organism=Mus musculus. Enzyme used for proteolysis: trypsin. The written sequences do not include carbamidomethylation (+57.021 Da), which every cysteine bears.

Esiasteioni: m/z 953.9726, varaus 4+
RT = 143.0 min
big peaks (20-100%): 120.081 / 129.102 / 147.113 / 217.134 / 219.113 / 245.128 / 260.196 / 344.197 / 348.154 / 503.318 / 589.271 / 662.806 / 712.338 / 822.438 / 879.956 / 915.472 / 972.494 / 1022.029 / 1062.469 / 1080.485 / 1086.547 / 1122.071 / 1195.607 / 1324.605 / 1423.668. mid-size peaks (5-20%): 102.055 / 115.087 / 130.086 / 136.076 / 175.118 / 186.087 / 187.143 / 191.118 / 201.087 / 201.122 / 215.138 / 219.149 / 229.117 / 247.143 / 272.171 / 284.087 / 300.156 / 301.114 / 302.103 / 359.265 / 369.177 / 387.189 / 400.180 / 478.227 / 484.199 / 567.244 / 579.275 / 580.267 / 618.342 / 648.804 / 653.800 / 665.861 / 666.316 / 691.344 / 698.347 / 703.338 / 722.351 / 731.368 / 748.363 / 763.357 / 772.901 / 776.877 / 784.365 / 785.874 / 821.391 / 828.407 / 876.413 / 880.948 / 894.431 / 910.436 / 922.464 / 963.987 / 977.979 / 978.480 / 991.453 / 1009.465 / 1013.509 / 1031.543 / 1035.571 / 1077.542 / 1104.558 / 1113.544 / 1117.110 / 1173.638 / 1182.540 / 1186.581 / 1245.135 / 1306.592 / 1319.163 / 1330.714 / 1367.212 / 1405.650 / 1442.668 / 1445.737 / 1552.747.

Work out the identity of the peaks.
y1: 147.113
y2: 260.196
y3: 359.265
y5: 503.318
y6: 618.342
y9: 1031.543
y11: 1330.714
y11++: 665.861
y12: 1445.737
y13++: 772.901
y14++: 822.438
y15++: 879.956
y16++: 915.472
y17++: 972.494
y18++: 1022.029
y19++: 1086.547
y20++: 1122.071
y21++: 1195.607
y22++: 1245.135
y24++: 1367.212
y29+++: 1104.558
b3: 302.103
b8: 894.431
b10: 1080.485
b11++: 589.271
b12: 1324.605
b12++: 662.806
b13: 1423.668
b13++: 712.338
b14++: 785.874
b15++: 821.391
y1-H2O: 129.102
y1-NH3: 130.086
y4-NH3++: 215.138
y17-NH3++: 963.987
y18-NH3++: 1013.509
y19-H2O++: 1077.542
y20-NH3++: 1113.544
y21-H2O++: 1186.581
b3-H2O: 284.087
b5-H2O: 484.199
b8-H2O: 876.413
b10-H2O: 1062.469
b11-H2O++: 580.267
b12-H2O: 1306.592
b12-H2O++: 653.800
b13-H2O: 1405.650
b13-H2O++: 703.338
b14-H2O: 1552.747
b14-H2O++: 776.877
a1: 102.055
int. NA: 186.087
int. FA-CO: 191.118
int. AE: 201.087
int. LS: 201.122
int. PF-CO: 217.134
int. FA: 219.113
int. FV-CO: 219.149
int. DL: 229.117
int. PF: 245.128
int. FV: 247.143
int. AEV: 300.156
int. NAD: 301.114
int. PFV: 344.197
int. FAE: 348.154
int. VNAD: 400.180
int. KYDA: 478.227
int. PFVFAE: 691.344
Imm-F: 120.081
Imm-Y: 136.076

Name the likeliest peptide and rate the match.
EGDLSTKYDAPFVFAEVNADVVDWIRQEDGSVLK (0.99)

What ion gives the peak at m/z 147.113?
The m/z 147.113 peak is y1, meaning the last residue (K), charge 1+.

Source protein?
Protein-glutamine gamma-glutamyltransferase 2 (Tgm2, P21981), residues 381 to 414.

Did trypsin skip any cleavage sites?
The enzyme failed to cut after K7 and R26, giving a count of 2.